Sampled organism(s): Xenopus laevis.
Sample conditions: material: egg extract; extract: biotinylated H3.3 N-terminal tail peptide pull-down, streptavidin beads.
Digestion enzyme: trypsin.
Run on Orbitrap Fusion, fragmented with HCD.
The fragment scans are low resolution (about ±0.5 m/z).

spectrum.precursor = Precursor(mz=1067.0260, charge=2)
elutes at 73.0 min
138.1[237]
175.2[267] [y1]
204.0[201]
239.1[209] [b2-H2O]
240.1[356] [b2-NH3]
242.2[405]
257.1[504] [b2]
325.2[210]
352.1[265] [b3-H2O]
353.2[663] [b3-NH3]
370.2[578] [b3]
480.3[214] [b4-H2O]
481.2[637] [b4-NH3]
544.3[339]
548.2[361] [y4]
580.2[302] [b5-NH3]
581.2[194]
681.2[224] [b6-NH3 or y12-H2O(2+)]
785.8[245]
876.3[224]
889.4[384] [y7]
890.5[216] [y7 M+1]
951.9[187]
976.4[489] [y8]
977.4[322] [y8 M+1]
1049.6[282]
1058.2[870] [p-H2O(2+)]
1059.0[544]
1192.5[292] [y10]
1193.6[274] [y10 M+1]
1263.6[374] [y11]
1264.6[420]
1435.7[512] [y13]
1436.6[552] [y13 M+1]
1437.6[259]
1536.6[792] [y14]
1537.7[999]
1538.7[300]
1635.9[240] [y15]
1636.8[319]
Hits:
1. QQLQVTGDASESPEDIFIR [99%]
Calculated mass: 2132.0386 Da
Error: -0.5 ppm
Matched intensity: 65%
Cleavages seen: 11 of 18
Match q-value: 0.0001
Neutral mass: 2132.037 Da
Residues whose order the peaks leave open: G7-D8, S10-E11, P13-D15, I16-I18